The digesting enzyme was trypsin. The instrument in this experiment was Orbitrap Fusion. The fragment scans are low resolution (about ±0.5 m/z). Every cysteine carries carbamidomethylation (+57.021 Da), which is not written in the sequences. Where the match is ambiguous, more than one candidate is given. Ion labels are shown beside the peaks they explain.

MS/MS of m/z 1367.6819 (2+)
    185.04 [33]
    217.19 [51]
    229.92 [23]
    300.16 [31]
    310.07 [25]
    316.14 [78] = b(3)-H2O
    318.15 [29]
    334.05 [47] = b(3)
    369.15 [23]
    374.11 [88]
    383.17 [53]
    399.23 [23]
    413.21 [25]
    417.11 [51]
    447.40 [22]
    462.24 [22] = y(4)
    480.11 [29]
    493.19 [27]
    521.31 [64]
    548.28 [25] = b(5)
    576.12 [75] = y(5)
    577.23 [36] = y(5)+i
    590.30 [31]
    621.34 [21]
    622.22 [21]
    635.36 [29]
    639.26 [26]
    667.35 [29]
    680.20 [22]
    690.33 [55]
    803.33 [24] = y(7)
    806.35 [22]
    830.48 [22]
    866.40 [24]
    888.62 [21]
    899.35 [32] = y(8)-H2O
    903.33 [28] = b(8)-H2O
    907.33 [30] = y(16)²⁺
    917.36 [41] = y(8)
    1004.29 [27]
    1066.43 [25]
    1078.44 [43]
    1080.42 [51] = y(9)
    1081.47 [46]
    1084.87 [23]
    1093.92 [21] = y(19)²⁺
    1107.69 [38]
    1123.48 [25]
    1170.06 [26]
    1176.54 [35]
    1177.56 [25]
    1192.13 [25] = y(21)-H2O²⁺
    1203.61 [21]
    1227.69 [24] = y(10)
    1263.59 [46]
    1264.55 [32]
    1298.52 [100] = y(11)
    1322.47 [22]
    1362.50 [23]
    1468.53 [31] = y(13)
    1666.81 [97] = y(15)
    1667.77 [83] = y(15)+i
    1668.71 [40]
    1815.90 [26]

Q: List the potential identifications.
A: {"FSVLTPFEFPTGLAFYNNLNTGER": "99%"}